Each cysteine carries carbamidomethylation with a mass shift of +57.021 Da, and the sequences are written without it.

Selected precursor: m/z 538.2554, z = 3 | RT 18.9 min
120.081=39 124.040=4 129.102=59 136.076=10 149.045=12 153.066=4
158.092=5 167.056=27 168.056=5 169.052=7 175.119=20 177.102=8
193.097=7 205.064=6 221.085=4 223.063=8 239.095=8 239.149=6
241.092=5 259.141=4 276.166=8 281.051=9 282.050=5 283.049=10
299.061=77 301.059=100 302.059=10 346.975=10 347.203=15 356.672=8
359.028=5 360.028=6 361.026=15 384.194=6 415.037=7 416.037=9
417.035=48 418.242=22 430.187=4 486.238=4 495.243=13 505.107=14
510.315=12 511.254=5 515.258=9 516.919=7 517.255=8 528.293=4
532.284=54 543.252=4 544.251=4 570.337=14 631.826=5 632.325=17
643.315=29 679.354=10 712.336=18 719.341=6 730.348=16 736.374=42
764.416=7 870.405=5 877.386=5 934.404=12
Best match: VRQSGDSM(+15.99)GFNAATR (99%)
PTMs: oxidation on M8
Elemental formula: C64H105N23O24S
Calculated monoisotopic mass: 1611.7424 Da
Precursor error: +1.2 ppm
Intensity explained: 37%
Precursor neutral mass: 1611.744 Da
Residues the ladder does not order: V1-G5
Interpreted peaks: b2-NH3++ 120.081 | y1-NH3 158.092 | y1 175.119 | b2-NH3 239.149 | y2-NH3 259.141 | y2 276.166 | y3 347.203 | b7-H2O++ 356.672 | y4 418.242 | b8-H2O++ 430.187 | y5-NH3 515.258 | precursor-CH4SO+++ 516.919 | precursor-CH4SO+++ isotope 517.255 | b5 528.293 | y5 532.284 | b6 643.315 | y6 679.354 | b7-H2O 712.336 | y7-NH3 719.341 | b7 730.348 | y7 736.374 | b9-CH4SO 870.405 | b8 877.386 | b9 934.404

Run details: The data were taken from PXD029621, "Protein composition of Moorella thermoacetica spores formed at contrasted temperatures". The sample analysed here came from Moorella thermoacetica ATCC 39073. The protein sample was treated with trypsin for digestion. Fragmentation by HCD; spectra measured on Exactive Plus.